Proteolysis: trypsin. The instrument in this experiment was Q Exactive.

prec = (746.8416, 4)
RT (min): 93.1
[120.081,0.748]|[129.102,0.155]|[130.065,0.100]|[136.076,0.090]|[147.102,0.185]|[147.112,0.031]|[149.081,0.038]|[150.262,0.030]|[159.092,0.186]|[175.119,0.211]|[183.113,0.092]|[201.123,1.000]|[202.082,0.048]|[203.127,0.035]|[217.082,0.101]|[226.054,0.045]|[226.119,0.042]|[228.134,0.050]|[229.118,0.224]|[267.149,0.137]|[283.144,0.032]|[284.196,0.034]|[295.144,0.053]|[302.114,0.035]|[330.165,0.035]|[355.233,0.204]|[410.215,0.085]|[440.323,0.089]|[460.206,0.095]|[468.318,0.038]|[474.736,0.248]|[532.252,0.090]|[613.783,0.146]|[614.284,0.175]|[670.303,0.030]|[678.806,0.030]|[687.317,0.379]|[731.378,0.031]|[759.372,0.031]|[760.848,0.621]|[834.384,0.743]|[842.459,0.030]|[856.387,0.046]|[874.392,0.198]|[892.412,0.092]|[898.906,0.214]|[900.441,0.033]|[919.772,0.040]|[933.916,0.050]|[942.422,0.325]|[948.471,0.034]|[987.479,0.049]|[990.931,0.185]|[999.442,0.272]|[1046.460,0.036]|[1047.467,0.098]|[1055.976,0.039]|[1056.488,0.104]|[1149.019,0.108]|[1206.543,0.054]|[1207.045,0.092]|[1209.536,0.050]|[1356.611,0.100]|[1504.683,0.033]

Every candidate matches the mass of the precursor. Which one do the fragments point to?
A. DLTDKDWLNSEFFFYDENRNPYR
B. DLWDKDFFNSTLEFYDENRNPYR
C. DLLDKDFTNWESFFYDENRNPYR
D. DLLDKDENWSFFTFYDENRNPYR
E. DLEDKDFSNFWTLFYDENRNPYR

A. Matched b and y ions per candidate: 19 for A, 8 for B, 9 for C, 8 for D and 8 for E.

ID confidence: firm
Fragment annotation:
- 175.119: y1
- 410.215: y6²⁺
- 948.471: y7
- 474.736: y7²⁺
- 532.252: y8²⁺
- 613.783: y9²⁺
- 687.317: y10²⁺
- 760.848: y11²⁺
- 834.384: y12²⁺
- 898.906: y13²⁺
- 942.422: y14²⁺
- 999.442: y15²⁺
- 1055.976: y16²⁺
- 1149.019: y17²⁺
- 1206.543: y18²⁺
- 229.118: b2
- 330.165: b3
- 874.392: b7
- 987.479: b8
- 1046.460: y8-NH3
- 1209.536: y9-NH3
- 1356.611: y10-NH3
- 678.806: y10-NH3²⁺
- 933.916: y14-NH3²⁺
- 990.931: y15-NH3²⁺
- 1047.467: y16-NH3²⁺
- 670.303: b6-H2O
- 856.387: b7-H2O
- 201.123: a2
- 202.082: internal-NS
- 217.082: internal-TD
- 228.134: internal-LN
- 267.149: internal-FF-CO
- 295.144: internal-FF
- 302.114: internal-DW
- 460.206: internal-TDKD
- 120.081: immonium F
- 136.076: immonium Y
- 159.092: immonium W
- 614.284: y9²⁺+i
- 1207.045: y18²⁺+i